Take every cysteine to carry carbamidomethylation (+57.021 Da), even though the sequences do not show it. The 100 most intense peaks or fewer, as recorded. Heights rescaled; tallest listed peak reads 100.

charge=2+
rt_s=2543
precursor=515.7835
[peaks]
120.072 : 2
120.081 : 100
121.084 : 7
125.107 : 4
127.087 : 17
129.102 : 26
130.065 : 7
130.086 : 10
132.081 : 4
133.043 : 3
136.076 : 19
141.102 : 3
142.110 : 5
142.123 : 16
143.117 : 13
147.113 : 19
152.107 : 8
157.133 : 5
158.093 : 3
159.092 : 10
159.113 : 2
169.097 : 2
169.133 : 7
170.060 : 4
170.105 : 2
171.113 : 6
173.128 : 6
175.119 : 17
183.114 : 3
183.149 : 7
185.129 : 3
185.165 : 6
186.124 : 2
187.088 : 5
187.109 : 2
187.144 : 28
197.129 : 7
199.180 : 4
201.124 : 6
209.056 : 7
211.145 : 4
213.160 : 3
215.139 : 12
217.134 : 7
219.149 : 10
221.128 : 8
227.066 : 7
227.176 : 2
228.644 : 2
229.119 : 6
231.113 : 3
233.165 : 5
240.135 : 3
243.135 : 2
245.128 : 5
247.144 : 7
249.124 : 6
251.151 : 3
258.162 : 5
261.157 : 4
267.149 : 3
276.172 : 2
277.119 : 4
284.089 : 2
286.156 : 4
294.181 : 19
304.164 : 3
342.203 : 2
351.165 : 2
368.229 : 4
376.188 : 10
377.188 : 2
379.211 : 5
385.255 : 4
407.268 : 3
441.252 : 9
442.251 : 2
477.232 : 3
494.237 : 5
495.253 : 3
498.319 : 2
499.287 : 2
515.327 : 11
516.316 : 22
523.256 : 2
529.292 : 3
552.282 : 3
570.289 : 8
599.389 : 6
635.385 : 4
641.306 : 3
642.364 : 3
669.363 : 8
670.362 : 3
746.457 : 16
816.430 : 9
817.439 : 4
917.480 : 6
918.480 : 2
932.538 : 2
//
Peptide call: LTFVEFFK (very strong)
Modified residues: none | Formula: C53H75N9O12 | Calculated monoisotopic mass: 1029.5535 Da | Precursor mass error: -1.0 ppm | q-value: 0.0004 | Order not shown by the fragments: none
Explained peaks: [(147.113, "y1"), (294.181, "y2"), (441.252, "y3"), (570.289, "y4"), (669.363, "y5"), (816.430, "y6"), (917.480, "y7"), (215.139, "b2"), (129.102, "y1-H2O"), (130.086, "y1-NH3"), (276.172, "y2-H2O"), (552.282, "y4-H2O"), (197.129, "b2-H2O"), (187.144, "a2"), (376.188, "FVE internal"), (477.232, "TFVE internal"), (523.256, "FVEF internal"), (120.081, "imm F"), (121.084, "imm F 13C"), (377.188, "FVE internal 13C"), (442.251, "y3 13C"), (670.362, "y5 13C"), (817.439, "y6 13C"), (918.480, "y7 13C")]

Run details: Digestion: trypsin. The fragmentation method was HCD, and the measurements were made on Q Exactive HF.